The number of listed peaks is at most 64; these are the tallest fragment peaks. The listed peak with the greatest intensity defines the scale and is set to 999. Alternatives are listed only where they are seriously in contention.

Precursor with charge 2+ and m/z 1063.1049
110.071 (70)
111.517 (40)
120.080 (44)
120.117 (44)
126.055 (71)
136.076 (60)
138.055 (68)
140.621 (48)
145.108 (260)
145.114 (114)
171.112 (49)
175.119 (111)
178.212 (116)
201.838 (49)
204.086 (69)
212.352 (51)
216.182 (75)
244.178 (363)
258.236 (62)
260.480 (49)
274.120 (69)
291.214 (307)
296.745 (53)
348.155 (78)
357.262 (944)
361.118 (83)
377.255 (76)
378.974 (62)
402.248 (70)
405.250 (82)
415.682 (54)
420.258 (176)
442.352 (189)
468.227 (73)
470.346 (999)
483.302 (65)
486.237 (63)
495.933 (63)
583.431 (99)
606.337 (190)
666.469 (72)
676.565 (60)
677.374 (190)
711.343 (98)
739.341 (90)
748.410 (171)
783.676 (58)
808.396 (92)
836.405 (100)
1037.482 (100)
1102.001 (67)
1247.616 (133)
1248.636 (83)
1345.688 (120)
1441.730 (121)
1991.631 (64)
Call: (+144.10)-VILITPPPLC(+57.02)EAAWEK(+144.10) 0.99
Modifications: an iTRAQ 4-plex tag on the N-terminus, carbamidomethylation on C10 and an iTRAQ 4-plex tag on K16; Matched intensity: 66%; Bond coverage: 12 of 15; Protein match: Isoamyl acetate-hydrolyzing esterase 1 homolog (Iah1, Q9DB29); Residues: 128-143; Protein's organism: Mus musculus
Assigned peaks:
145.108  tag ion
216.182  a1
244.178  b1
274.120  internal LC(+57.02)
291.214  y1
357.262  b2
361.118  internal C(+57.02)EA
402.248  y2-H2O
405.250  internal PPPL
420.258  y2
442.352  a3
468.227  internal PPLC(+57.02)
470.346  b3
583.431  b4
606.337  y3
666.469  b5-H2O
677.374  y4
748.410  y5
1037.482  y7
1247.616  y9
1441.730  y11

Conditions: The biological source of the sample is Mus musculus. Sample details: material: sperm; itraq mix: Cmtm4 knockout and wild type. Proteolysis was carried out with trypsin. Instrument | Q Exactive.